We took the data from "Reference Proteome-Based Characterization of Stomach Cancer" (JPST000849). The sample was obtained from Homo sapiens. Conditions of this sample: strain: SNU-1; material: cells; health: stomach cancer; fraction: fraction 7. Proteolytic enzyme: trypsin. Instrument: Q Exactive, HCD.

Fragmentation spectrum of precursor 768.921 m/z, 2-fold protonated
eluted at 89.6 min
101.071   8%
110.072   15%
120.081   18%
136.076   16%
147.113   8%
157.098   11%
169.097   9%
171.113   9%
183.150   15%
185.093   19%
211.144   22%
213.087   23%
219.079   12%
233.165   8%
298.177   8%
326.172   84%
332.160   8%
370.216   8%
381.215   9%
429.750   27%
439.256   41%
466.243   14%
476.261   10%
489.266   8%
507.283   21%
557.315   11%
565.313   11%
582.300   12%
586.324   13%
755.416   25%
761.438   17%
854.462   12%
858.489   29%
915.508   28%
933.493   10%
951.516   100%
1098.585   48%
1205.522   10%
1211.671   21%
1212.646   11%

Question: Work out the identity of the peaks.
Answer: y3 = 370.216 | y4 = 507.283 | y7 = 854.462 | y8 = 951.516 | y8^2 = 476.261 | y9 = 1098.585 | y10 = 1211.671 | b2 = 213.087 | b3 = 326.172 | b4 = 439.256 | b5 = 586.324 | y4-18 = 489.266 | a2 = 185.093 | a3 = 298.177 | PI-28 internal = 183.150 | PI internal = 211.144 | FPS internal = 332.160 | IHSQ internal = 466.243 | PSFIH internal = 582.300 | imm(Q) = 101.071 | imm(H) = 110.072 | imm(F) = 120.081

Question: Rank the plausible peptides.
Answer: DPILFPSFIHSQK(+8)
Confidence: confident
Competing matches: n/a

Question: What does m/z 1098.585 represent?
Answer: m/z 1098.585 is due to y9, that is, the last 9 residues (FPSFIHSQK), charge 1+.